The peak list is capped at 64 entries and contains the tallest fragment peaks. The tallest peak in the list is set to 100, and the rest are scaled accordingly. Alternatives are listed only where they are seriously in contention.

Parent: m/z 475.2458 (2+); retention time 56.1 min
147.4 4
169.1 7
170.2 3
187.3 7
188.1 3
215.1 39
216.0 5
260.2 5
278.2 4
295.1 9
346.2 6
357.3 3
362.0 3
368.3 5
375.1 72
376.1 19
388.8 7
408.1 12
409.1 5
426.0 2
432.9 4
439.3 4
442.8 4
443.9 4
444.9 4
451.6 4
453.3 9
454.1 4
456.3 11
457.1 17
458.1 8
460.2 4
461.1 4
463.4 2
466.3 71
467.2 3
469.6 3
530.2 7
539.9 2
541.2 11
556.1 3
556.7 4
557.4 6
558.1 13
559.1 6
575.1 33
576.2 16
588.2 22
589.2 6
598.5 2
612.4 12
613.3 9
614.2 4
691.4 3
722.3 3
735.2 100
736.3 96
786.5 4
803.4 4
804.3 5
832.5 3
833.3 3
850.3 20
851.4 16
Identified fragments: 278.2 = y2, 375.1 = y3, 588.2 = y5, 295.1 = y5 2+, 735.2 = y6, 850.3 = y7, 215.1 = b2, 362.0 = b3, 575.1 = b5, 803.4 = b7, 457.1 = y4-NH3, 833.3 = y7-NH3, 558.1 = b5-NH3, 466.3 = parent-H2O 2+, 376.1 = y3 M+1, 559.1 = b5-NH3 M+1, 576.2 = b5 M+1, 589.2 = y5 M+1
Peptide call: VDFNVPMK
Match confidence: probable, 85%
Competing matches: something else, outside chance, 15%
Modifications: none
Calculated mass: 948.4739 Da
Error: +3.3 ppm
Backbone bonds with an ion: 6 of 7
Stretches of unproven order: N4-V5

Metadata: Taxonomy: Mus musculus. The sample: strain: TtT/GF; material: cultured cells; silac mix: vehicle (light) and TGFβ (heavy); fraction: fraction 6. Peptides were generated by digestion with trypsin. Instrument = LTQ Orbitrap. The fragment scans are low resolution (about ±0.5 m/z).